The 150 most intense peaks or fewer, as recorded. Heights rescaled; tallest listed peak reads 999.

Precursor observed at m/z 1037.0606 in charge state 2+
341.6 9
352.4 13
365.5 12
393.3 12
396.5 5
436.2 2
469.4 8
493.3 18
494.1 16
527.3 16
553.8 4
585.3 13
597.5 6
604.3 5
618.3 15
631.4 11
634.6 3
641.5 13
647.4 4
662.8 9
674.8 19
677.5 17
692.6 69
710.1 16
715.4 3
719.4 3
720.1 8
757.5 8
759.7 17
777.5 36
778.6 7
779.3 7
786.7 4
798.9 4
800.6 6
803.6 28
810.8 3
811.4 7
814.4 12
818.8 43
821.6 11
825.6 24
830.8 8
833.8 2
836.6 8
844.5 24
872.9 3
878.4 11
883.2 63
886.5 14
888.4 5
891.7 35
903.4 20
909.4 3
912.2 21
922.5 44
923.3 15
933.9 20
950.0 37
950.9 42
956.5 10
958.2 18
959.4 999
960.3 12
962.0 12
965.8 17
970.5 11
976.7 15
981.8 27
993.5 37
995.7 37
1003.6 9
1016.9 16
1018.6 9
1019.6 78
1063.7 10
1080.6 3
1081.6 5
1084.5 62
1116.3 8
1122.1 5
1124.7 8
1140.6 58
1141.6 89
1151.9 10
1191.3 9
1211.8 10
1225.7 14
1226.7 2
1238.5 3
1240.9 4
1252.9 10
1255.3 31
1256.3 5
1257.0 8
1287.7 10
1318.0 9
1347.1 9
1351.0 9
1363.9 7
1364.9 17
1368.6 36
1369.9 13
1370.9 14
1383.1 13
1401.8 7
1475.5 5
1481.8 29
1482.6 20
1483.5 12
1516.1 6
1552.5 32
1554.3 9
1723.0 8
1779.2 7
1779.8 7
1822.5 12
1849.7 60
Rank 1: GVPPAVALLDFATEPYHAAK(+6)
Probability: 0.99
Modifications: a heavy SILAC label on K20 | Formula: C91[13C]6H147N23O27 | Theoretical neutral mass: 2072.1038 Da | Mass error: +1.4 ppm | Intensity explained: 44% | Backbone bonds with an ion: 6 of 19 | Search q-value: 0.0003 | Protein match: Chondroitin sulfate proteoglycan 4 (Cspg4, Q8VHY0) | Order taken from the database: G1-V2, P3-A7, L9-D10, T13-K20
Peak annotations: 922.5 is y8, 993.5 is y9, 1140.6 is y10, 1368.6 is y12, 1481.8 is y13, 959.4 is y18^2, 803.6 is y7-18, 950.0 is y18-18^2, 1482.6 is y13 13C

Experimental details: The sample originates from Mus musculus. The sample: strain: TtT/GF; material: cultured cells; silac mix: vehicle (light) and TGFβ (heavy); fraction: fraction 10. The protein sample was treated with trypsin for digestion. The instrument in this experiment was LTQ Orbitrap. Fragments were measured at unit resolution, so match them within 0.5 m/z.